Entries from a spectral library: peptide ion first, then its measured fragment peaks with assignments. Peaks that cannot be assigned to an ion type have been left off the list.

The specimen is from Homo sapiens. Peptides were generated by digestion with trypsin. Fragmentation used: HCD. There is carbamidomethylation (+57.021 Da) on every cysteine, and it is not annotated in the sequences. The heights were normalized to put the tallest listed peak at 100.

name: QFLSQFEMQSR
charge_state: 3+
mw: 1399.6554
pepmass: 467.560
mz_values: [120.0810, 175.1189, 216.0979, 248.1390, 249.1230, 258.1241, 260.1078, 262.1507, 276.1345, 277.1161, 371.2077, 372.1934, 373.1842, 389.2180, 390.2099, 458.2389, 459.2275, 476.2504, 504.2253, 521.2502, 586.2988, 587.2885, 604.3110, 632.2819, 650.2921, 734.3478, 797.3585]
intensity_values: [95, 12, 7, 8, 4, 7, 5, 20, 15, 9, 8, 13, 12, 17, 40, 12, 4, 9, 6, 100, 18, 10, 12, 24, 61, 5, 21]
ann: ["imm F", "y1", "SQ internal", "a2", "FE-28 internal", "b2-18", "MQ internal", "y2", "b2", "FE internal", "b3-18", "b3-17", "y3-17", "b3", "y3", "b4-18", "b4-17", "b4", "y4-17", "y4", "b5-18", "b5-17", "b5", "y5-18", "y5", "b6-17", "y6"]
Confidence: 99%

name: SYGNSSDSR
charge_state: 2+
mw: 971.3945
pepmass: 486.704
mz_values: [136.0751, 175.1182, 223.1067, 251.1009, 262.1499, 308.1244, 434.6769, 464.2095, 551.2393, 648.2561, 665.2808, 705.2772, 722.3019]
intensity_values: [15, 3, 100, 13, 18, 3, 2, 6, 13, 2, 12, 11, 89]
ann: ["imm Y", "y1", "a2", "b2", "y2", "b3", "y8-17^2", "y4", "y5", "y6-17", "y6", "y7-17", "y7"]
Confidence: 99%

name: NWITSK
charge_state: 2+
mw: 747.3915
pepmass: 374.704
mz_values: [129.1031, 130.0869, 147.1136, 159.0925, 216.1353, 234.1460, 273.1354, 283.1197, 284.1028, 301.1296, 309.1703, 317.1835, 335.1941, 366.1913, 430.2711, 448.2790, 634.3583]
intensity_values: [67, 37, 49, 55, 26, 81, 78, 11, 18, 10, 13, 9, 100, 9, 20, 92, 12]
ann: ["y1-18", "y1-17", "y1", "imm W", "y2-18", "y2", "a2", "b2-18", "b2-17", "b2", "y5-17^2", "y3-18", "y3", "precursor-17^2", "y4-18", "y4", "y5"]
Confidence: 99%

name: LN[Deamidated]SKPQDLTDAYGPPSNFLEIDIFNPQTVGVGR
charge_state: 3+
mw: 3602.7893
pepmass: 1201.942
mz_values: [136.0747, 201.1220, 216.1330, 226.1176, 229.1169, 232.1391, 341.1442, 388.2281, 396.1853, 454.2289, 487.2950, 543.2533, 588.3425, 670.3007, 813.4529, 897.4668, 927.4954, 973.9550, 1074.5636, 1100.5713, 1113.5325, 1187.6469, 1302.6722, 1347.6365, 1404.6570, 1415.7565, 1544.7985, 1657.8826]
intensity_values: [17, 18, 15, 13, 14, 24, 16, 47, 15, 11, 15, 19, 19, 15, 100, 12, 68, 13, 79, 26, 12, 37, 80, 25, 31, 40, 47, 22]
ann: ["imm Y", "a2", "SK internal", "PQ internal", "b2", "y2", "PQD internal", "y4", "PPSN internal", "PQDL internal", "y5", "PPSNF internal", "y6", "PQDLTD internal", "y8", "b8", "y9", "b18^2", "y10", "y20^2", "b10", "y11", "y12", "b12", "b13", "y13", "y14", "y15"]
Confidence: 95%